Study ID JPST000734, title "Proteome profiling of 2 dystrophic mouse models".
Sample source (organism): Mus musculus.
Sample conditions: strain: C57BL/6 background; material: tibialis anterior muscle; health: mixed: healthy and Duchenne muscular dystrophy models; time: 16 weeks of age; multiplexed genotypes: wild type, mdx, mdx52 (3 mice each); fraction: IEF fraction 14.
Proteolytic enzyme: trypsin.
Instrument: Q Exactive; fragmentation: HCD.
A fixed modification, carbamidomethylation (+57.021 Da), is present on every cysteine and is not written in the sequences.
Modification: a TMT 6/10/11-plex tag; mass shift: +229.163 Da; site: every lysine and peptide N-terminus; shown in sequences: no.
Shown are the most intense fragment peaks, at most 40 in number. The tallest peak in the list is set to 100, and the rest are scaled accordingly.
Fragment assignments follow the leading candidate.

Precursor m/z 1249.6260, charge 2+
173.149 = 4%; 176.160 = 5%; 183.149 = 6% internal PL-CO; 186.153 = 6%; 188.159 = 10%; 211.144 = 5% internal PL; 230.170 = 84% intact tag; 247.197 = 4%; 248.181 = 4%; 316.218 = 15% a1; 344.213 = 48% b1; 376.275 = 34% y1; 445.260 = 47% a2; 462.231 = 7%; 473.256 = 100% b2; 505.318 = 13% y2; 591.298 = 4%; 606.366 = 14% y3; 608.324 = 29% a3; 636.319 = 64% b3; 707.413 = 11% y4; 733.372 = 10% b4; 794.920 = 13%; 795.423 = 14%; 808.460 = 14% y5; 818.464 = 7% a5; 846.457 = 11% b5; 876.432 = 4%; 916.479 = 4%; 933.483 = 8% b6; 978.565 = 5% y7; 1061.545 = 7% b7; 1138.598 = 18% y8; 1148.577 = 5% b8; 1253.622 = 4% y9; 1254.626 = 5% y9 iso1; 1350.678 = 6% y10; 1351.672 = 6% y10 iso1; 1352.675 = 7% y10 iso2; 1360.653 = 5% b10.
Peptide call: NEYPLSQSPN(deam)CGITTTEK
Est. probability: 99%
PTMs: deamidation on N10; Elemental formula: C101[13C]8H174N24[15N]2O38S; Monoisotopic mass: 2497.2412 Da; Error: -1.5 ppm; Cleavages seen: 16 of 17; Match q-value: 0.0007; Protein match: Titin (Ttn, A2ASS6); Location: 7851-7868; Protein's organism: Mus musculus; Measured neutral mass: 2497.237 Da; Order taken from the database: G12-I13